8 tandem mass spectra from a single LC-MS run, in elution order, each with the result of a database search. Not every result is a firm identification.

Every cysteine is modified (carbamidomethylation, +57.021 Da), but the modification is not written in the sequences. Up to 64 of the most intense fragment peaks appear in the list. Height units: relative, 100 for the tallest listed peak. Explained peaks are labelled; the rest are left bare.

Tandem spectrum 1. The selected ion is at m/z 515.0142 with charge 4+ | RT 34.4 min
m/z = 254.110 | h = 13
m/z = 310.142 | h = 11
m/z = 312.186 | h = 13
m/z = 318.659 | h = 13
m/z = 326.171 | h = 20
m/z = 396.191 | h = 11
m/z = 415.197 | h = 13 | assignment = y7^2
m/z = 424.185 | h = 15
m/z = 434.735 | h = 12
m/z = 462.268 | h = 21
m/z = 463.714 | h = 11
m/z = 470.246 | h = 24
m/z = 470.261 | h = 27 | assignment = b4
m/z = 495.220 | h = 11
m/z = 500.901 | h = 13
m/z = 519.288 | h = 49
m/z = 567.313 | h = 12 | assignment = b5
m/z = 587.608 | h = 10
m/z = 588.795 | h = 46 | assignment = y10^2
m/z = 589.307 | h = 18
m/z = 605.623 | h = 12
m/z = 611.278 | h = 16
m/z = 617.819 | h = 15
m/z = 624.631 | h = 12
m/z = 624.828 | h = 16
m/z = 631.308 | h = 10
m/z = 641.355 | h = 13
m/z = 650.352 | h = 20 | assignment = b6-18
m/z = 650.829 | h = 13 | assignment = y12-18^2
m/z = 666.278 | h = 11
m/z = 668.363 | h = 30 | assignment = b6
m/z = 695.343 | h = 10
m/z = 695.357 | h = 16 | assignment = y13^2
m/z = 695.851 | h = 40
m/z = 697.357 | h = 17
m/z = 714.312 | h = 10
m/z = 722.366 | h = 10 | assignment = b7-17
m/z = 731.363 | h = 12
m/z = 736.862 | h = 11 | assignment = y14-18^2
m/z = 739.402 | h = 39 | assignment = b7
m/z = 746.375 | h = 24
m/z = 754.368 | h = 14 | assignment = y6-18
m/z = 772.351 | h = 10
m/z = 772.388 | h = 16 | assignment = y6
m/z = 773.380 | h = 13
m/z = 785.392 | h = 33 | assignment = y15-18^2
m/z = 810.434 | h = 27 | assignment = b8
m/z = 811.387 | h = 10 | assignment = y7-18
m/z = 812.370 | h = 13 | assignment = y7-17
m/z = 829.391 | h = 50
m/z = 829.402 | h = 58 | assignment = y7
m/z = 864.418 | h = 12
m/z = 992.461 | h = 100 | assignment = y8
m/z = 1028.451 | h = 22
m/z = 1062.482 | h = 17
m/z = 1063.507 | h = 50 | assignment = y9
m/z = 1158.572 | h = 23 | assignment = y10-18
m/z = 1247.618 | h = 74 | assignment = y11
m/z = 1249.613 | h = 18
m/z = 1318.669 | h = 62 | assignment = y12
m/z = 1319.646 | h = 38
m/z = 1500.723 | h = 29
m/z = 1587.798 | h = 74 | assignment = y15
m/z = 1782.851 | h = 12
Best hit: IINEPTAAALAYGMDKNHK (confidence 90%)
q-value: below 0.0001
Protein's organism: Chryseobacterium nematophagum
Precursor neutral mass: 2056.028 Da

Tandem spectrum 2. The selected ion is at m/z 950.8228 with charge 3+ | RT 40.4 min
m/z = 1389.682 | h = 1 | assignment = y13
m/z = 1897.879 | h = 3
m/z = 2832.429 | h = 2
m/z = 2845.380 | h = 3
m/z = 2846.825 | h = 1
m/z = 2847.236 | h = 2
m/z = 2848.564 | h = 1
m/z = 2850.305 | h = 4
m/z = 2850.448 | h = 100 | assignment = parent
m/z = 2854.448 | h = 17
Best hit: EKFGTAEKPINFVFHGGSGSTLEEIR (confidence 60%)
Precursor neutral mass: 2849.447 Da

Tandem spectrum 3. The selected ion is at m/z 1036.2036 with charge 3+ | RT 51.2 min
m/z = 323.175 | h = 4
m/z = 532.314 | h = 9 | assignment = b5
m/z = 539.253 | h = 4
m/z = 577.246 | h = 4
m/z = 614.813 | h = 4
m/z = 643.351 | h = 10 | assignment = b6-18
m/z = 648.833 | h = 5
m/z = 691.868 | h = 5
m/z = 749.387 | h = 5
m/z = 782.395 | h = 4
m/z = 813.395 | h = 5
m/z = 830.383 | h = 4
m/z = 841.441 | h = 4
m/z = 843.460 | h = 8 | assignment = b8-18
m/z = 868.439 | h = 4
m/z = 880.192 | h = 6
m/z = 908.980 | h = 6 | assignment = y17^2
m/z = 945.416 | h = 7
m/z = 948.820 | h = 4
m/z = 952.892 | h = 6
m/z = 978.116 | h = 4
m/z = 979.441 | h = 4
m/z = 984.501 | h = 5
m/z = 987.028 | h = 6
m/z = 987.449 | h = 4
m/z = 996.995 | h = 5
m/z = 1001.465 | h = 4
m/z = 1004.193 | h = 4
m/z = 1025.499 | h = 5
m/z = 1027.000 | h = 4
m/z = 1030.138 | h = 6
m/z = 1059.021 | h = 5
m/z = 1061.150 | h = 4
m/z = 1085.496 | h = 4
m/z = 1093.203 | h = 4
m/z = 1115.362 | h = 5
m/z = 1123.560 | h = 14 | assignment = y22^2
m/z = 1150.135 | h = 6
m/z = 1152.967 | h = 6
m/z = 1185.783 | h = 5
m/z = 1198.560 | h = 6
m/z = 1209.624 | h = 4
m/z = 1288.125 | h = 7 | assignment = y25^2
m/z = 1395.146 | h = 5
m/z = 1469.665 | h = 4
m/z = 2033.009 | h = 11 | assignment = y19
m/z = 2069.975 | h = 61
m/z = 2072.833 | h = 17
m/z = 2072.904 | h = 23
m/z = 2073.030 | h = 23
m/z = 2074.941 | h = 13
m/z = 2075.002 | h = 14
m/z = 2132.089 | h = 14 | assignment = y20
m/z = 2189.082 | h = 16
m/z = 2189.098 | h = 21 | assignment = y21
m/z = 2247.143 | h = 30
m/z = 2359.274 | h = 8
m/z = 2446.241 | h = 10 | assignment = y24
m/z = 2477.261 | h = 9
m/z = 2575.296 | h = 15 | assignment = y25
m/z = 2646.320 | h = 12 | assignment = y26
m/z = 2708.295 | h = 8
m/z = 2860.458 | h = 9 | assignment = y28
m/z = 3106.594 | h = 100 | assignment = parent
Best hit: VFTLAESLGGVESLANHPALM(ox)THASIPAEK (confidence 90%)
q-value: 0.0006
Precursor neutral mass: 3105.589 Da

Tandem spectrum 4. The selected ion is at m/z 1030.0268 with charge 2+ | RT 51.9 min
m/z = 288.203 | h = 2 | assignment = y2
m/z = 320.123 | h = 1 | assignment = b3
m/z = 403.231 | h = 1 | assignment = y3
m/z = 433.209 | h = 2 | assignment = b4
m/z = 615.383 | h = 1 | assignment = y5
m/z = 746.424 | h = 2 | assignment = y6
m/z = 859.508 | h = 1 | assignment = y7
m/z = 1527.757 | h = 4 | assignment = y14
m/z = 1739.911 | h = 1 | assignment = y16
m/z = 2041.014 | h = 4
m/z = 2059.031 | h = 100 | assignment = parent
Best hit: GFDIVSGGTDNHLMLVDLR (confidence 90%)
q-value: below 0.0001
Protein's organism: Chryseobacterium nematophagum
Precursor neutral mass: 2058.039 Da

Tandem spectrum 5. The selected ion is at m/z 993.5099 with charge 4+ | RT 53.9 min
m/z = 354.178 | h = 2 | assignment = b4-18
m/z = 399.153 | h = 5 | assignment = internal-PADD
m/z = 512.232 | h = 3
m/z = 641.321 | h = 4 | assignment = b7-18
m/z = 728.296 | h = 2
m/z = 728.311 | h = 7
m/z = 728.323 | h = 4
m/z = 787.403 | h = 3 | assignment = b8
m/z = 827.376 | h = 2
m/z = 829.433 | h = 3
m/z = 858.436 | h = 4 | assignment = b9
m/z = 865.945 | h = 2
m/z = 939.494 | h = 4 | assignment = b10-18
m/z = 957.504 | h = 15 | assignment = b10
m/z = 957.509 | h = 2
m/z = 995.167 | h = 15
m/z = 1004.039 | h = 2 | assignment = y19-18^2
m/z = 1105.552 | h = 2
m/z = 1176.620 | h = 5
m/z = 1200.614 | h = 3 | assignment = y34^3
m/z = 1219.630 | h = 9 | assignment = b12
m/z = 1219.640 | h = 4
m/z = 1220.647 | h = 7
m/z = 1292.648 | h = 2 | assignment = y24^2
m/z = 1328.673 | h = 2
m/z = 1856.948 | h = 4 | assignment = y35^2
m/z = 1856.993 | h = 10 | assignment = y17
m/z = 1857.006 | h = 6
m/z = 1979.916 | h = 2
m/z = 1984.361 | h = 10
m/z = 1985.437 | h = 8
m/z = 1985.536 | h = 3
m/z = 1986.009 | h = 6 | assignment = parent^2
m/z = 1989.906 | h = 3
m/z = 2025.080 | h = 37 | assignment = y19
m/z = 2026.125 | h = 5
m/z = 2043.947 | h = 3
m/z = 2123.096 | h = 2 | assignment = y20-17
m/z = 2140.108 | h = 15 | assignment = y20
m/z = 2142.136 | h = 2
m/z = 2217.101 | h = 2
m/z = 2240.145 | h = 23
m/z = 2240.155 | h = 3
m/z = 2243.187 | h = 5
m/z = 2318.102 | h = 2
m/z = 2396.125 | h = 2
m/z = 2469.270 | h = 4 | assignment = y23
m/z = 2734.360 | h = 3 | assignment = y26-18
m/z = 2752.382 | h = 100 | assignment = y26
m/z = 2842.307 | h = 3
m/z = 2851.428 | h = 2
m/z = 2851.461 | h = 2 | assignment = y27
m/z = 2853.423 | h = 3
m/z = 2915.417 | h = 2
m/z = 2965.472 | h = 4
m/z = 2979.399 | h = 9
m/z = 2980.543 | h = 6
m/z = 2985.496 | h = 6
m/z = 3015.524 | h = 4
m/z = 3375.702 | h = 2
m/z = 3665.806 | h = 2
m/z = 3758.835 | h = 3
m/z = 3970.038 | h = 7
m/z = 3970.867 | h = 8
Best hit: NGSITSVQAVYVPADDLTDPAPATTFAHLDATTVLDRK (confidence 90%)
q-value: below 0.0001
Protein's organism: Chryseobacterium nematophagum
Precursor neutral mass: 3970.010 Da

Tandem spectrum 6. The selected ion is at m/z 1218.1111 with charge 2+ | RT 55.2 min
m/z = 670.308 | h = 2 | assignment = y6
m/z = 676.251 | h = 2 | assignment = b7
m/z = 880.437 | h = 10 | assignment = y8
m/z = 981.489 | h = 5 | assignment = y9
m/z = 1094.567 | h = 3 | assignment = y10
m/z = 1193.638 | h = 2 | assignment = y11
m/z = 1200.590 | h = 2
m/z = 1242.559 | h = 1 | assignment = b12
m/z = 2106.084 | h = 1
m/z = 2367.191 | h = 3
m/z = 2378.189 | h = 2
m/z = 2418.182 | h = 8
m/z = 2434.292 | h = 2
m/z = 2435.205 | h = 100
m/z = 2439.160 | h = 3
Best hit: ENSSGNSPLENIVLTPLSDGTYK (confidence 90%)
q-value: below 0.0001
Protein's organism: Chryseobacterium nematophagum
Precursor neutral mass: 2434.208 Da

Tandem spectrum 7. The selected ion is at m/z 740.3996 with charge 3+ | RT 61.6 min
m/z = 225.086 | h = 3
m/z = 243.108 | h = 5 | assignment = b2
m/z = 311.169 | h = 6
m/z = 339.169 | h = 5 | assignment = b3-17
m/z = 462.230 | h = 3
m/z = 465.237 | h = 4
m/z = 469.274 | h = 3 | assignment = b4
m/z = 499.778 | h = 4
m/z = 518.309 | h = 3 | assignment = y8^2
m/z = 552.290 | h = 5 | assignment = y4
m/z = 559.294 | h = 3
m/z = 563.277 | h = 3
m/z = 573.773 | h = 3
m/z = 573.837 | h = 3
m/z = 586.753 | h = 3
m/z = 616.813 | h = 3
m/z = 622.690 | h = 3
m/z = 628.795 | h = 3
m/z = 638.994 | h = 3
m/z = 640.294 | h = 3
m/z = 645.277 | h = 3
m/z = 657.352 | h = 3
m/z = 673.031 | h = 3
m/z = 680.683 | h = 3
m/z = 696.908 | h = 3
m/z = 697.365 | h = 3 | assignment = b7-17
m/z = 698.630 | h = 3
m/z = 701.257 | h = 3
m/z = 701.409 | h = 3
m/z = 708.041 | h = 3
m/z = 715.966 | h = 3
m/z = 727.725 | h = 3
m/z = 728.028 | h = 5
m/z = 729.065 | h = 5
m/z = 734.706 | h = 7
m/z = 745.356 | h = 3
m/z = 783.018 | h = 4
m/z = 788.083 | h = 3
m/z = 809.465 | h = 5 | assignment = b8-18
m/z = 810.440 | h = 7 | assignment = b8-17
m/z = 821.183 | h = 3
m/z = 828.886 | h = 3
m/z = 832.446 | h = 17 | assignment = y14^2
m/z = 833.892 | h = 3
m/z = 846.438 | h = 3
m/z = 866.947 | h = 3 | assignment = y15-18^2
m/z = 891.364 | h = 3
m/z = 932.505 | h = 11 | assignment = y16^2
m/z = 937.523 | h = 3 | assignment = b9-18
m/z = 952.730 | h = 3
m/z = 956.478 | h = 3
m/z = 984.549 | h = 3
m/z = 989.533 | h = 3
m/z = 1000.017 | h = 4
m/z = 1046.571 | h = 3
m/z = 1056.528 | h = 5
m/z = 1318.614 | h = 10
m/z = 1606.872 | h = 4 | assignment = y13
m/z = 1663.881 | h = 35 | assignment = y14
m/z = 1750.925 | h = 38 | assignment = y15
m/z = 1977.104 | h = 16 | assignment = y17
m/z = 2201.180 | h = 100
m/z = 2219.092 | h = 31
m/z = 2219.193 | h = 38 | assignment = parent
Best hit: QNLLSGTIQNDILKEFMVR (confidence 90%)
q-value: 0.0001
Protein's organism: Chryseobacterium nematophagum
Precursor neutral mass: 2218.177 Da

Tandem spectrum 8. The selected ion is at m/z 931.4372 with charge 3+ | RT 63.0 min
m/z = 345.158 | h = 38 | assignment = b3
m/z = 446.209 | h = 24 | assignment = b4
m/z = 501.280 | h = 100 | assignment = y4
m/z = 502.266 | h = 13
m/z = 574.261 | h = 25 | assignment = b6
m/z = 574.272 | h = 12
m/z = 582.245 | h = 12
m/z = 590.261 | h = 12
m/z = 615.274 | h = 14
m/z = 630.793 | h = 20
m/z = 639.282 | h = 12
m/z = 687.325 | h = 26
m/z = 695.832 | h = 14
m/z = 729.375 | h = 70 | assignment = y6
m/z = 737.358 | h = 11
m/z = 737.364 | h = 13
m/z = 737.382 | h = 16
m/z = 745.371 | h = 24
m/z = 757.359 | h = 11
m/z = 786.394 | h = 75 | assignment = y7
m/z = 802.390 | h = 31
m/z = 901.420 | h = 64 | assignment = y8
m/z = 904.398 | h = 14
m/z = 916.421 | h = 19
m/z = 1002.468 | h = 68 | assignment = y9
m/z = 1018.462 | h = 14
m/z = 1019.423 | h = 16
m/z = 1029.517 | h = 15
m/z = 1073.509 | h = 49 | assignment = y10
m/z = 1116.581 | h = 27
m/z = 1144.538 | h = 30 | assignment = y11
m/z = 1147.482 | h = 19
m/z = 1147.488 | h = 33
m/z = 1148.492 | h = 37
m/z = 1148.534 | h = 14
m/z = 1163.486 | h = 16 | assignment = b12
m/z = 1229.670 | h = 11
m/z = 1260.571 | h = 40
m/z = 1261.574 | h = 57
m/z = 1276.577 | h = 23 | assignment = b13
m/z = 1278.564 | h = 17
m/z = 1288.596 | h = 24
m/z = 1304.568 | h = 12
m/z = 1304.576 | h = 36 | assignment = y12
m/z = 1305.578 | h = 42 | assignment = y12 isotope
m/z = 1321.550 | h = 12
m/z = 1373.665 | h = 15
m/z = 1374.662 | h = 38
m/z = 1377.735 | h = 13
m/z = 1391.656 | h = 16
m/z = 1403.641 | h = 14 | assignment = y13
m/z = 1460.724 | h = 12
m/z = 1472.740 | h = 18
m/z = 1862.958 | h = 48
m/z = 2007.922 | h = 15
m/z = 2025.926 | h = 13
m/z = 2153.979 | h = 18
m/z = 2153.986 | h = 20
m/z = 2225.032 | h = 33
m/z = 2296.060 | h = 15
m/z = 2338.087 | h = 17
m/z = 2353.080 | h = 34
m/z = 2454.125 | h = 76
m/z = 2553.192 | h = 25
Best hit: NMVTGAAQM(ox)DGAILVCAATDGPMPQTR (confidence 98%)
Protein's organism: Chryseobacterium nematophagum
Precursor neutral mass: 2791.290 Da

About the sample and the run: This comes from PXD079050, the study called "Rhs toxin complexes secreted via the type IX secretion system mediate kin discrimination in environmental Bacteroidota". The sample comes from Chryseobacterium nematophagum. Conditions of this sample: material: culture supernatant (secreted proteins); time: overnight culture; extract: TCA precipitation. The proteins were cleaved with trypsin. Instrument of acquisition: timsTOF HT.